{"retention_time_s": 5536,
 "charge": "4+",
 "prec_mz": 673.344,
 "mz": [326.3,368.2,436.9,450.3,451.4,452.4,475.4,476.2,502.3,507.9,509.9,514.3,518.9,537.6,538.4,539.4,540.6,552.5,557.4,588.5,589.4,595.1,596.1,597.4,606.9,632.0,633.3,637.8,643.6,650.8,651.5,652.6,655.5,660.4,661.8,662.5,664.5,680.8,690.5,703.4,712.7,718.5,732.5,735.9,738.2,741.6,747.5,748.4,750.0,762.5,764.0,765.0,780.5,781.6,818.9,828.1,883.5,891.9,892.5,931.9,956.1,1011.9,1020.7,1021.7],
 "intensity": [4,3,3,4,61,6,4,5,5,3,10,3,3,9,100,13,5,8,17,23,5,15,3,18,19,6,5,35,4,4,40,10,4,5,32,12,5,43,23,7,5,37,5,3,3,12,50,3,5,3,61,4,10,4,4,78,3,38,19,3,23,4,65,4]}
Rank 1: [+304.2071]-RDEMDELEGFQQQELSK[+304.2071] - 0.99
Calculated mass: 2689.3514 Da
Backbone bonds with an ion: 10 of 16
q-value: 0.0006
Taxon: Homo sapiens
Neutral mass: 2689.347 Da
Residues whose order the peaks leave open: R1-L7
Assignments: y1 at 451.4, y2 at 538.4, y3 at 651.5, y4 at 780.5, b7^2 at 597.4, b8^2 at 661.8, b9^2 at 690.5, b10^2 at 764.0, b11^2 at 828.1, b12^2 at 891.9, b13^2 at 956.1, b14^2 at 1020.7, y4-H2O at 762.5, y1 M+1 at 452.4, y2 M+1 at 539.4, y3 M+1 at 652.6, y4 M+1 at 781.6

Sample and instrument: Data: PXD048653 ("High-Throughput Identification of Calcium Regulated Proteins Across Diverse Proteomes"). Sample species: Homo sapiens. Conditions of this sample: strain: HEK293T; material: cell lysate, soluble fraction after heating; treatment: thermal gradient 42-62 °C (PISA); fraction: 3. Proteolysis: trypsin. Spectra were recorded on Orbitrap Eclipse using CID fragmentation. MS2 resolution: low (0.5 m/z tolerance).